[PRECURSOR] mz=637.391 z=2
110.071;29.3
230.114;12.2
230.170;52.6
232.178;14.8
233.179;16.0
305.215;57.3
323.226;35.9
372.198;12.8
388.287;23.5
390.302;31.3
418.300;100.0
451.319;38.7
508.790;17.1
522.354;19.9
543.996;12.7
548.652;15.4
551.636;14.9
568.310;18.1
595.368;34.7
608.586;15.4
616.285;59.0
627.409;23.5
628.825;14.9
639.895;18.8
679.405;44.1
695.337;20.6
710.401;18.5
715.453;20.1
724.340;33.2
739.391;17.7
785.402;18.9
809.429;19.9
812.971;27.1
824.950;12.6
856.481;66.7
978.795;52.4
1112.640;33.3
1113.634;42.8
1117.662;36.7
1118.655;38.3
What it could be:
* (tmtpro)-LGGFGSK(tmtpro) [0.80]
Identified fragments:
m/z 305.215: cleaved tag
m/z 390.302: a1
m/z 418.300: b1
m/z 451.319: y1
m/z 595.368: y3
m/z 679.405: b4
m/z 856.481: y6

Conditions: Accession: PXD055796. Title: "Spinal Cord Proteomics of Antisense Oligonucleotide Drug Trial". Sample source (organism): Homo sapiens. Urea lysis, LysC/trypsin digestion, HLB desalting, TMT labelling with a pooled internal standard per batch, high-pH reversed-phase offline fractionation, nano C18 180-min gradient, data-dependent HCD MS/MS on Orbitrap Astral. Conditions of this sample: run type: fraction series; material: spinal cord tissue; extract: high-pH reversed-phase peptide fraction; fraction: 28. Proteins were subjected to digestion with trypsin. Spectra were acquired by HCD fragmentation; the instrument was Orbitrap Astral.